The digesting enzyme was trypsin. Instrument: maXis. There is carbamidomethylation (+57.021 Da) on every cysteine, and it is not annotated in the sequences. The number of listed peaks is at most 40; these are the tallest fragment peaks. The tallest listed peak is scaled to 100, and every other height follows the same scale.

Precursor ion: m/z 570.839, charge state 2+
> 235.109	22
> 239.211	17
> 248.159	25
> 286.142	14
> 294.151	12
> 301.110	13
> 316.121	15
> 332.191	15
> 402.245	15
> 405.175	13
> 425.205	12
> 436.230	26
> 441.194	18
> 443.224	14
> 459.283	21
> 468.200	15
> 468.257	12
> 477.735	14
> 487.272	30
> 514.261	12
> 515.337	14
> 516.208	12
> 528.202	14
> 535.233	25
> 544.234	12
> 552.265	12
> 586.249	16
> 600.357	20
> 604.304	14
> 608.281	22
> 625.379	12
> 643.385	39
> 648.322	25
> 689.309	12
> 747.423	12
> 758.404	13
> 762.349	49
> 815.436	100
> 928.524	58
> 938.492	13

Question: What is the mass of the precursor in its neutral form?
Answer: Result 1139.663 Da; calc: (m/z − 1.00728) × 2.

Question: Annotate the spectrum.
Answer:
- 402.245: y3 +VQR
- 515.337: y4 +I
- 643.385: y5 +Q
- 758.404: y6 +D
- 815.436: y7 +G
- 928.524: y8 +I

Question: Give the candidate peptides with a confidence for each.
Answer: VLIGDQIVQR, probability 99%

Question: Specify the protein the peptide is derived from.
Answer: PHD finger protein At2g01810 (At2g01810, Q9ZUA9), residues 426 to 435 (shared; other genes: 2).

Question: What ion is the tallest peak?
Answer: The identity of the m/z 815.436 peak is y7: the last 7 residues (GDQIVQR), charge 1+.

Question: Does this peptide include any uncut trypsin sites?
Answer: None.